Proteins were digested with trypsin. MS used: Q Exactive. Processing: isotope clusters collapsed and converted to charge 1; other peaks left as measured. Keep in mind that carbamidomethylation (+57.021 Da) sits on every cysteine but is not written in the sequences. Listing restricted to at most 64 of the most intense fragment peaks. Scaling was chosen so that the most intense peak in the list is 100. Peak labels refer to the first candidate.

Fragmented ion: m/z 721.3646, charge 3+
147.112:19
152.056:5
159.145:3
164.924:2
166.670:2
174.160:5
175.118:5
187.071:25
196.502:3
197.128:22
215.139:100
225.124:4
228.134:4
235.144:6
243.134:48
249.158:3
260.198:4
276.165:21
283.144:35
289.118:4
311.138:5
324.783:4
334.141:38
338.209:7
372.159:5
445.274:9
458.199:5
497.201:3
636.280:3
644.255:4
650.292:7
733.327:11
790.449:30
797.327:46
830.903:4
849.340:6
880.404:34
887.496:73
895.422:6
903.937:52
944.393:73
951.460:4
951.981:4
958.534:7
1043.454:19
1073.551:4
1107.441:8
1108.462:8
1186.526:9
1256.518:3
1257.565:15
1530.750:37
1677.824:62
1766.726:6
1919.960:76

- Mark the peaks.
  y1 (147.112), y2 (260.198), y5 (445.274), y8 (790.449), y9 (887.496), y10 (958.534), y11 (1073.551), y15 (1530.750), y16 (1677.824), y17++ (903.937), y18 (1919.960), b2 (243.134), y16-NH3++ (830.903), y17-NH3++ (895.422), y18-H2O++ (951.460), b2-H2O (225.124), b3-H2O (338.209), b10-H2O (1186.526), b11-H2O (1257.565), a2 (215.139), int GE (187.071), int EFG (334.141), int GERN(deam) (458.199)

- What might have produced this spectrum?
  1. EIIEFGERN(deam)DAPPTFGGALK, strong, 95%

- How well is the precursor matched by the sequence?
  m/z calculated: 721.3637. Resulting error: +1.3 ppm.

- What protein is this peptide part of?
  DUF1014-domain-containing protein (CELE_Y41D4B.11, Q95Y11), residues 258 to 277.

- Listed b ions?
  b2.

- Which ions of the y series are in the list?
  y1, y2, y5, y8, y9, y10, y11, y15, y16, y17 and y18.